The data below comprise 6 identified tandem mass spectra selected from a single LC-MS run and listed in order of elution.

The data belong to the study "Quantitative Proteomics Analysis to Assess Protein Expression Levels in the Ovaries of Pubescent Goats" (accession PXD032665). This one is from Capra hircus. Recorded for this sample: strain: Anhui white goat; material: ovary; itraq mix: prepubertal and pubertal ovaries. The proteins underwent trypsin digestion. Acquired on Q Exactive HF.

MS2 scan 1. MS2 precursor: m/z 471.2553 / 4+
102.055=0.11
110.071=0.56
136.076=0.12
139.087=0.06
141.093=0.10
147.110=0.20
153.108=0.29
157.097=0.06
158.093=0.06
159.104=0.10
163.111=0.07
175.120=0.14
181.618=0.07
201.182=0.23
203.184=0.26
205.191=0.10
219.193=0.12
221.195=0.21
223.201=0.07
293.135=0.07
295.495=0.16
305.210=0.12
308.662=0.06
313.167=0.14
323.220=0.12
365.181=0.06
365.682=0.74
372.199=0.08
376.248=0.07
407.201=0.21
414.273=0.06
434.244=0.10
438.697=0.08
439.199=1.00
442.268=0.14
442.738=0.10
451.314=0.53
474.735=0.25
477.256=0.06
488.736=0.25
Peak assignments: 102.055 = E immonium; 110.071 = H immonium; 305.210 = whole tag; 308.662 = b2++; 365.682 = b3++; 414.273 = a1+; 439.199 = b4++; 442.268 = b1+; 451.314 = y1+; 488.736 = b5++
Candidate: [iTRAQ8plex]-HC[Propionamide]NM[Oxidation]VLENVK[iTRAQ8plex]
P(correct): 0.90
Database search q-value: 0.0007; Protein's organism: Capra hircus; Stretches of unproven order: L6-V9

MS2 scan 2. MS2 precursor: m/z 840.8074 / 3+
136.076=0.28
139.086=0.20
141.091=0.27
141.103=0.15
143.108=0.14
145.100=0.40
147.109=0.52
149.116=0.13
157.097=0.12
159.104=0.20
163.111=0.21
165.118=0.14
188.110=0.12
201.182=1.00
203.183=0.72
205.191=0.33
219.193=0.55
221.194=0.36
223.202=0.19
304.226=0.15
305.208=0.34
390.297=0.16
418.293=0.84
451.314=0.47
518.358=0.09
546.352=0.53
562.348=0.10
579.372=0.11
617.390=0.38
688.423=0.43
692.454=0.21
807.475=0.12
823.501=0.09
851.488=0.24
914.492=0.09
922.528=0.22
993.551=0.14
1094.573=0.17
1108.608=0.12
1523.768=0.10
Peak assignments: 136.076 = Y immonium; 305.208 = whole tag; 390.297 = a1+; 418.293 = b1+; 451.314 = y1+; 518.358 = a2+; 546.352 = b2+; 562.348 = y2-NH3+; 579.372 = y2+; 617.390 = b3+; 688.423 = b4+; 692.454 = y3+; 807.475 = y4+; 851.488 = b5+; 914.492 = b12++; 922.528 = b6+; 993.551 = y6+; 1094.573 = b8+
Candidate: [iTRAQ8plex]-LQAAYAGDK[iTRAQ8plex]ADDIQK[iTRAQ8plex] with an M+1 precursor
P(correct): 0.99
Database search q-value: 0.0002; Protein's organism: Capra hircus; Stretches of unproven order: G7-D8, A10-D11

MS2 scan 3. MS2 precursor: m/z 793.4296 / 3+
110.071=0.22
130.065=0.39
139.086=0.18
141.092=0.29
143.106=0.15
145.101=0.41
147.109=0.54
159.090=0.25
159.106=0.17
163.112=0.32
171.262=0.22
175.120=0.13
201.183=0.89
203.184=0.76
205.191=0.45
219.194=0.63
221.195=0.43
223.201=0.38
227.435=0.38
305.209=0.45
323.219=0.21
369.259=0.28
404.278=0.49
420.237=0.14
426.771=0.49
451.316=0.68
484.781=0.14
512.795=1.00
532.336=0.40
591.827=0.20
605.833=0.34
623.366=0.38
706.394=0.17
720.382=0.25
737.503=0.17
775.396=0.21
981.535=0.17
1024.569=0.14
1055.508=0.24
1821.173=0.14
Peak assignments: 159.090 = W immonium; 305.209 = whole tag; 369.259 = b1++; 426.771 = b2++; 451.316 = y1+; 512.795 = b4++; 605.833 = b5++; 623.366 = y3+; 737.503 = b1+; 981.535 = y7+; 1024.569 = b4+
Candidate: [iTRAQ8plex]-K[iTRAQ8plex]DGDWWTGTVGDK[iTRAQ8plex] with an M+1 precursor
P(correct): 0.99
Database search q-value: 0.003; Stretches of unproven order: G3-D4, T7-V10, G11-D12

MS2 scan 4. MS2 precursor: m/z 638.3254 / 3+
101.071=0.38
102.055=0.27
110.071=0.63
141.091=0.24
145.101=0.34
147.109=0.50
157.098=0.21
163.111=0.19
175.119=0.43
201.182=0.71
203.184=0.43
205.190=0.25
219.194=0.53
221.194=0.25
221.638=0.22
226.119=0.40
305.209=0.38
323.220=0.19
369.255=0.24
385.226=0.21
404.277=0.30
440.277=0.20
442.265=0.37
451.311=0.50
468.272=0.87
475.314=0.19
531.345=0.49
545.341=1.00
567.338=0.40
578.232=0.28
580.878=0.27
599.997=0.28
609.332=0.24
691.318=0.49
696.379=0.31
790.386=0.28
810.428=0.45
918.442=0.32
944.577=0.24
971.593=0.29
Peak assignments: 101.071 = Q immonium; 102.055 = E immonium; 175.119 = y1+; 305.209 = whole tag; 440.277 = a1+; 468.272 = b1+; 567.338 = b2+; 578.232 = y4+; 691.318 = y5+; 696.379 = b3+; 790.386 = y6+; 810.428 = b4+; 918.442 = y7+
Candidate: [iTRAQ8plex]-YVENPSQVLNC[Carbamidomethyl]ER with an M+1 precursor
P(correct): 0.99
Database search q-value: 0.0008; Stretches of unproven order: P5-S6, N10-E12

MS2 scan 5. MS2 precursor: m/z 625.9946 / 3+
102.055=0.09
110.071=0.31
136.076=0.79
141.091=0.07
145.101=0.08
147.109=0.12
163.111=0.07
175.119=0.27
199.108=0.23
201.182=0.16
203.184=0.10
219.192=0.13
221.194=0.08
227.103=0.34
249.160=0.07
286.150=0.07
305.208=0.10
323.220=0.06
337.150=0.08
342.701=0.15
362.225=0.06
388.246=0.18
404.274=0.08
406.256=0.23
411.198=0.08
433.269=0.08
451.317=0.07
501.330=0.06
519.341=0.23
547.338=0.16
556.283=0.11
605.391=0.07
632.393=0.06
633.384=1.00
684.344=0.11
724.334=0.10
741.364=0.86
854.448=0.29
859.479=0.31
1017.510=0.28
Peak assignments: 102.055 = E immonium; 136.076 = Y immonium; 175.119 = y1+; 199.108 = internal-PE-CO; 227.103 = internal-PE; 286.150 = y2-NH3+; 406.256 = b1+; 501.330 = b2-H2O+; 519.341 = b2+; 556.283 = y5+; 605.391 = a3+; 633.384 = b3+; 684.344 = y6+; 724.334 = y7-NH3+; 741.364 = y7+; 854.448 = y8+; 859.479 = b5+; 1017.510 = y9+
Candidate: [iTRAQ8plex]-TLNPEYLGQD[Dehydrated]GVQR
P(correct): 0.85
Could also be: none of these, 0.15
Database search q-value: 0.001; Stretches of unproven order: P4-E5, D10-Q13

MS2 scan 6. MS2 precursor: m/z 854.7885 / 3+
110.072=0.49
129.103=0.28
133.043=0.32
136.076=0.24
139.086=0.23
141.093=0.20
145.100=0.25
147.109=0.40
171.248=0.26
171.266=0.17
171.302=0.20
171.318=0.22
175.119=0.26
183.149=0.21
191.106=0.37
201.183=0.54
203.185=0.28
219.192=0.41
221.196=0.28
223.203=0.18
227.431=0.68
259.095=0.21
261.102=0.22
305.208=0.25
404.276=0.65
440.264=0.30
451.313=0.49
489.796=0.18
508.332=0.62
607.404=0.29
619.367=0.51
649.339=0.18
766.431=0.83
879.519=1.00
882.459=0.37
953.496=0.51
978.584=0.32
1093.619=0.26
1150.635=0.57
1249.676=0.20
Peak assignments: 133.043 = C(cam) immonium; 305.208 = whole tag; 404.276 = b1+; 451.313 = y1+; 508.332 = y2+; 607.404 = y3+; 619.367 = b3+; 766.431 = b4+; 879.519 = b5+; 882.459 = y5+; 953.496 = y6+; 978.584 = b6+; 1093.619 = b7+; 1150.635 = b8+
Candidate: [iTRAQ8plex]-VSQFLVDGVC[Carbamidomethyl]TVAN[Deamidated]C[Carbamidomethyl]VGK[iTRAQ8plex]
P(correct): 0.90
Stretches of unproven order: S2-Q3, V9-V12, N14-C15